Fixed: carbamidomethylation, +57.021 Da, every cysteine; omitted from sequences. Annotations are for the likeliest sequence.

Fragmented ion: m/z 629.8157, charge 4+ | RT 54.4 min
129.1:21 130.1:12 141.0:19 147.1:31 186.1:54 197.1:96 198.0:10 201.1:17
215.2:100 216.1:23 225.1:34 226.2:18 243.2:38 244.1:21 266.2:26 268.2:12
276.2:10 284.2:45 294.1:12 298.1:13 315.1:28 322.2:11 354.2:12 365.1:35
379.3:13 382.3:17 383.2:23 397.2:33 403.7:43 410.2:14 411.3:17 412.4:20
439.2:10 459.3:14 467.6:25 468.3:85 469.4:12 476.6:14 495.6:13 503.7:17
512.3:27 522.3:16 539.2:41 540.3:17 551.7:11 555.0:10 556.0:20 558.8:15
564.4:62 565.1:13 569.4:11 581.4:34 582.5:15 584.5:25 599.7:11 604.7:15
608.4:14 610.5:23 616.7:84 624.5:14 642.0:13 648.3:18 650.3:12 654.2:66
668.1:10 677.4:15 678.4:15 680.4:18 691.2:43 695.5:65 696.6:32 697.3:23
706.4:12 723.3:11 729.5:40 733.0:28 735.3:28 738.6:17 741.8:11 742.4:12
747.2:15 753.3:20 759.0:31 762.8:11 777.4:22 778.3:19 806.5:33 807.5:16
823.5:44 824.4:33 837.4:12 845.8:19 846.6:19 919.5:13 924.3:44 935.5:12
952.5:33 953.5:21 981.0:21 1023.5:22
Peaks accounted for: 147.1 [y1], 284.2 [y2], 397.2 [y3], 468.3 [y4], 581.4 [y5], 695.5 [y6], 823.5 [y7], 952.5 [y8], 1023.5 [y9], 556.0 [y10++], 584.5 [y11++], 642.0 [y12++], 706.4 [y13++], 777.4 [y15++], 845.8 [y16++], 924.3 [y18++], 616.7 [y18+++], 654.2 [y19+++], 759.0 [y22+++], 243.2 [b2], 129.1 [y1-H2O], 266.2 [y2-H2O], 379.3 [y3-H2O], 677.4 [y6-H2O], 225.1 [b2-H2O], 410.2 [b4-H2O], 215.2 [a2], 564.4 [y16+++ or y5-NH3], 935.5 [y8-NH3 or a9], 469.4 [y4 M+1], 582.5 [y5 M+1], 696.6 [y6 M+1], 953.5 [y8 M+1]
Peptide call: ELANELGVHAAEDGSAEQNIALHK
Probability: 99%
Competing matches: none in contention
PTMs: none | Theoretical neutral mass: 2515.2303 Da | Share of listed intensity explained: 46% | Backbone bonds with an ion: 18 of 23 | Neutral mass: 2515.234 Da

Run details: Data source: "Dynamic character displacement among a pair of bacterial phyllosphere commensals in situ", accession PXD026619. Species in the dataset: Rhizobium sp. Leaf68 and Sphingomonas sp. Leaf257. Proteins were proteolysed with trypsin. Peptides were fragmented with HCD and the spectra were recorded on Orbitrap Fusion. MS2 resolution: low (0.5 m/z tolerance).